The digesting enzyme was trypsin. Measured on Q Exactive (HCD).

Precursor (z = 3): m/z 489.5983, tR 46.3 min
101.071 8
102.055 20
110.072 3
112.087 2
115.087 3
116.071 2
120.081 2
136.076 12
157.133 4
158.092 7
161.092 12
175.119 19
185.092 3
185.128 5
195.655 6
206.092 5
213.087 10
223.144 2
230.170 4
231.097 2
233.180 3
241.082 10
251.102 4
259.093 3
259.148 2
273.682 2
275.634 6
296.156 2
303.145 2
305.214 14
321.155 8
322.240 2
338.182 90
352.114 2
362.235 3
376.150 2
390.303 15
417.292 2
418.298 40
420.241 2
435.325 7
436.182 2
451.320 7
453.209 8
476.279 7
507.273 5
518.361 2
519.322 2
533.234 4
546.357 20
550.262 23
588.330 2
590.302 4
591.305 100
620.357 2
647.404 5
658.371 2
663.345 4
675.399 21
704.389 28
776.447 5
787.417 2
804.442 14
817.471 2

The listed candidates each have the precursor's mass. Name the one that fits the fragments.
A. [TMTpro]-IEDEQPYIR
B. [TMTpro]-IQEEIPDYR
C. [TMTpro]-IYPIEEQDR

Which one? B, [TMTpro]-IQEEIPDYR. Matched b and y ion counts: 2 for A, 10 for B and 2 for C.

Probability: 99%
Fragment ions:
* 175.119 = y1
* 338.182 = y2
* 453.209 = y3
* 550.262 = y4
* 275.634 = y4++
* 663.345 = y5
* 418.298 = b1
* 546.357 = b2
* 675.399 = b3
* 804.442 = b4
* 158.092 = y1-NH3
* 321.155 = y2-NH3
* 436.182 = y3-NH3
* 533.234 = y4-NH3
* 658.371 = b3-NH3
* 787.417 = b4-NH3
* 390.303 = a1
* 518.361 = a2
* 647.404 = a3
* 776.447 = a4
* 185.092 = internal PD-CO
* 213.087 = internal PD
* 231.097 = internal EE-CO
* 241.082 = internal EE-H2O
* 259.093 = internal EE
* 376.150 = internal PDY
* 101.071 = imm. Q
* 102.055 = imm. E
* 112.087 = imm. R-NH3
* 136.076 = imm. Y
* 305.214 = intact tag